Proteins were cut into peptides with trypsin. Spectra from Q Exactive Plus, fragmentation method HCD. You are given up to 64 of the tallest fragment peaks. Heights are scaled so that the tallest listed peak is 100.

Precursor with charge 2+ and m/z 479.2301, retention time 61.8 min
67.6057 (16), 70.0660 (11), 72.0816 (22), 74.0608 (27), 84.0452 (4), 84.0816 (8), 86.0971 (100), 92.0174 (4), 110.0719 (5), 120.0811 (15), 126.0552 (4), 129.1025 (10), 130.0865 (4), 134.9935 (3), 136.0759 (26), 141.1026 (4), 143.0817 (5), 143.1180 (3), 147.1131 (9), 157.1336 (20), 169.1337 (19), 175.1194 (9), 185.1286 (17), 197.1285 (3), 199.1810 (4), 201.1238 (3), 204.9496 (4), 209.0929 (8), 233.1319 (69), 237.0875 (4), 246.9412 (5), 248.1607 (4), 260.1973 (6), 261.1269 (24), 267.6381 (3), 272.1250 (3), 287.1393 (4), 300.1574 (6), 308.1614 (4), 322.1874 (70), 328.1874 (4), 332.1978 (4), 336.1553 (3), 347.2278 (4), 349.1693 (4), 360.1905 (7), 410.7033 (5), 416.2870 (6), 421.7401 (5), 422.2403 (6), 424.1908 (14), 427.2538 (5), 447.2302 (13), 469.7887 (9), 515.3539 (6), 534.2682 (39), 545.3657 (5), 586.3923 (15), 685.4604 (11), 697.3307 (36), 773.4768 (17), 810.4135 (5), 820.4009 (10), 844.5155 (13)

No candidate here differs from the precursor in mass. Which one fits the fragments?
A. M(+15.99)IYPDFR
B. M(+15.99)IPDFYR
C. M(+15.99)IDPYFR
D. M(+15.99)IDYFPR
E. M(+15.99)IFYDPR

Final answer: A, M(+15.99)IYPDFR. b and y ions matched to peaks: 9 for A, 5 for B, 6 for C, 5 for D and 5 for E.

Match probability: 0.98
Marked peaks: Imm-L/I = 86.0971, y2 = 322.1874, a2 = 233.1319, y4 = 534.2682, y5 = 697.3307, Imm-Y = 136.0759, b2 = 261.1269, Imm-F = 120.0811, b3 = 424.1908, prec-CH4SO(2+) = 447.2302, Imm-P = 70.0660, y1 = 175.1194, b3-CH4SO = 360.1905, y6 = 810.4135, y5(2+) = 349.1693, b2-CH4SO = 197.1285, y4(2+) = 267.6381